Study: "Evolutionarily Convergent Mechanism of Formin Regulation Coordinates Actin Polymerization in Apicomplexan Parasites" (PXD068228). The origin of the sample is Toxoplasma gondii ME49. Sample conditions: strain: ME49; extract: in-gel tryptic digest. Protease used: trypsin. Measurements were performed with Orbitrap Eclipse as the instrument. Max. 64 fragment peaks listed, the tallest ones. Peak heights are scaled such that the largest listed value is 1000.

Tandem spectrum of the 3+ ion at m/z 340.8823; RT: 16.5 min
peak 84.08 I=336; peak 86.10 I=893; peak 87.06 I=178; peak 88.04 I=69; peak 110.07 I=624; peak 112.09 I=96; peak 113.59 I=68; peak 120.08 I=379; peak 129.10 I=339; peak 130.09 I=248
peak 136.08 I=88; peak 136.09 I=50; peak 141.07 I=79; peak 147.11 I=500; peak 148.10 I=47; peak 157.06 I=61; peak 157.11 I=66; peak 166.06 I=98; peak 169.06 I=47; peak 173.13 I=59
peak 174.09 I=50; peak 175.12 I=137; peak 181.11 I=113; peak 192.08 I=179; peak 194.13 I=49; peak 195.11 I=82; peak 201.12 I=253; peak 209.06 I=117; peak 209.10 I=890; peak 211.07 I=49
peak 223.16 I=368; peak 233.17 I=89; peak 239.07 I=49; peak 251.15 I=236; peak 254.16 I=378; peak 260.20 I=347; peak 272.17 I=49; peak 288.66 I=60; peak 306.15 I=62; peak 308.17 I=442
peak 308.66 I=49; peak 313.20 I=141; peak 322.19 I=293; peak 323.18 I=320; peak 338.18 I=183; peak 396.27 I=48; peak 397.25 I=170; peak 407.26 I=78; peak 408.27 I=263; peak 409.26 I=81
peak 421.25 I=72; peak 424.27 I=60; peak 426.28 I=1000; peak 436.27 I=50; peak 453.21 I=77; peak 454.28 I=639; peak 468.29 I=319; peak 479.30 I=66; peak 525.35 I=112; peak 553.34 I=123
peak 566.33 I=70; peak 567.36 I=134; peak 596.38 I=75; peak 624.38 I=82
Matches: {"RPSLVAHIK": "almost certain, 99%"}
Modifications: none | Chemical formula: C46H81N15O11 | Calculated monoisotopic mass: 1019.6240 Da | Matched intensity: 60% | Cleavages seen: 6 of 8 | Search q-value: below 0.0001 | Organism: Toxoplasma gondii | Residues the ladder does not order: R1-P2, S3-L4
Peak identities: 426.28 [a4] | 86.10 [imm(L/I)] | 454.28 [b4] | 110.07 [imm(H)] | 147.11 [y1] | 308.17 [internal VAH] | 254.16 [b2] | 260.20 [y2] | 129.10 [y1-H2O] | 84.08 [imm(K-NH3)] | 323.18 [b3-H2O] | 468.29 [y4] | 322.19 [internal AHI] | 130.09 [y1-NH3] | 397.25 [y3] | 313.20 [a3] | 567.36 [y5] | 553.34 [b5] | 525.35 [a5] | 112.09 [imm(R-NH3)] | 624.38 [b6] | 596.38 [a6] | 421.25 [internal LVAH] | 436.27 [b4-H2O]